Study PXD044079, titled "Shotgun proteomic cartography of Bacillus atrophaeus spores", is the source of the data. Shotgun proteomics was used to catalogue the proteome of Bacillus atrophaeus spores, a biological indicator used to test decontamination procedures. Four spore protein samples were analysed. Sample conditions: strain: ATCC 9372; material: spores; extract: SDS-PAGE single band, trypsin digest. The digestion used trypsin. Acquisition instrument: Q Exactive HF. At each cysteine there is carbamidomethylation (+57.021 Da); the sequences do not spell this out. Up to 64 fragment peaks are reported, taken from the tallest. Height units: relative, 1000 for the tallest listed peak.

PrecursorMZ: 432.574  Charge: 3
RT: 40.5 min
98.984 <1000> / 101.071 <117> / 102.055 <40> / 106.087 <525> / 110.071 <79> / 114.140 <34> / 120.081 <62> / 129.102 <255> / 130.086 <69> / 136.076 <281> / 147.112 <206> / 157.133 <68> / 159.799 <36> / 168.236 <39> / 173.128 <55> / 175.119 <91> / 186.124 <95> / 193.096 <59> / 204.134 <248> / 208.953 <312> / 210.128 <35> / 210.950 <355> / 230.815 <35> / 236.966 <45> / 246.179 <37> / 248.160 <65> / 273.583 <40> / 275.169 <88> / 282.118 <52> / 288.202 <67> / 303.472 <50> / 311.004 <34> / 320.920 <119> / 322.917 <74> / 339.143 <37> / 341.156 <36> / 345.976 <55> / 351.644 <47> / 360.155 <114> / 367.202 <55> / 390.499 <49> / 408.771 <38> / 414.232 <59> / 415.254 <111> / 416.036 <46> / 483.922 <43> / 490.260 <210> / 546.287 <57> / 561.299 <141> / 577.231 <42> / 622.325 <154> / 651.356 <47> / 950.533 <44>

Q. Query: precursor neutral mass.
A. 1294.700 Da, found by subtracting 1.00728 from the m/z and multiplying the difference by 3.

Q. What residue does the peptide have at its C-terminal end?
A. K, lysine.

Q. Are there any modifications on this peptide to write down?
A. The answer is no.

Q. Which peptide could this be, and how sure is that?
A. SGHIINIASQAGK - 0.99

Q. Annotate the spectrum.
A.
147.11: y1
204.13: y2
275.17: y3
490.26: y5
561.30: y6
282.12: b3
622.33: b6
129.10: y1-H2O
130.09: y1-NH3
186.12: y2-H2O
101.07: immonium Q
110.07: immonium H

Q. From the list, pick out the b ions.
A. b3 and b6.

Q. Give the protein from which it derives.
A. Metabolite dehydrogenase, NAD-binding protein (BATR1942_10195, A0ABM5LYW5), residues 131 to 143.